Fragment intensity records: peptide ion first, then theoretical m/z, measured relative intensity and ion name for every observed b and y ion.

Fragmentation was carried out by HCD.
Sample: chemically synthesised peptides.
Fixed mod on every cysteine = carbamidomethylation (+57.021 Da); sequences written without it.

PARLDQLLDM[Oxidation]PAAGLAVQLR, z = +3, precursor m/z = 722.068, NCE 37
169.097	22	b2
175.119	23	y1
277.158	5	b5++
288.203	6	y2
325.198	9	b3
341.188	21	b6++
397.730	17	b7++
416.262	10	y3
438.282	3	b4
454.272	4	b8++
498.303	12	y10++
511.785	52	b9++
515.330	17	y4
553.309	44	b5
571.821	1	y11++
585.303	11	b10++
586.367	38	y5
633.829	2	b11++
681.368	54	b6
699.451	15	y6
733.377	1	b14++
756.473	86	y7
794.452	46	b7
827.510	100	y8
898.547	37	y9
907.536	17	b8
995.600	97	y10
1022.563	68	b9
1142.635	2	y11
1169.598	18	b10
1257.662	2	y12

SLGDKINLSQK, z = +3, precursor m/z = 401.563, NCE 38
147.113	100	y1
201.123	30	b2
258.145	32	b3
275.171	15	y2
362.203	34	y3
415.758	4	y7++
475.287	14	y4
501.783	5	y9++
589.330	23	y5
702.414	20	y6

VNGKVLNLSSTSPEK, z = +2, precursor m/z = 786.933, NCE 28
147.113	14	y1
214.119	11	b2
271.140	11	b3
373.208	47	y3
399.235	14	b4
460.240	19	y4
498.303	48	b5
561.288	7	y5
611.388	19	b6
648.320	15	y6
651.867	16	y12++
680.378	56	y13++
735.352	49	y7
737.399	47	y14++
838.515	11	b8
848.436	28	y8
962.479	50	y9
1075.563	100	y10
1174.631	81	y11
1200.658	11	b12
1359.748	17	y13

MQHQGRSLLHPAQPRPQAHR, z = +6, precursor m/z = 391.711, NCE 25
156.593	2	y2++
175.119	17	y1
260.106	7	b2
287.832	3	y7+++
312.178	9	y2
383.215	8	y3
386.548	100	y10+++
396.873	6	b10+++
413.193	4	b7++
431.244	60	y7++
432.234	17	y11+++
452.903	3	b12+++
469.735	23	b8++
495.273	47	y8++
526.277	27	b9++
530.792	68	y9++
579.318	29	y10++
594.806	5	b10++
608.326	6	y5
938.463	3	b8

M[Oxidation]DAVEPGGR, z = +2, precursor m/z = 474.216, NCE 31
175.119	2	y1
193.611	2	y4++
232.140	1	y2
263.070	47	b2
289.162	3	y3
334.107	45	b3
386.215	100	y4
433.175	6	b4
515.257	50	y5
562.218	2	b5
614.326	50	y6
685.363	34	y7
800.390	14	y8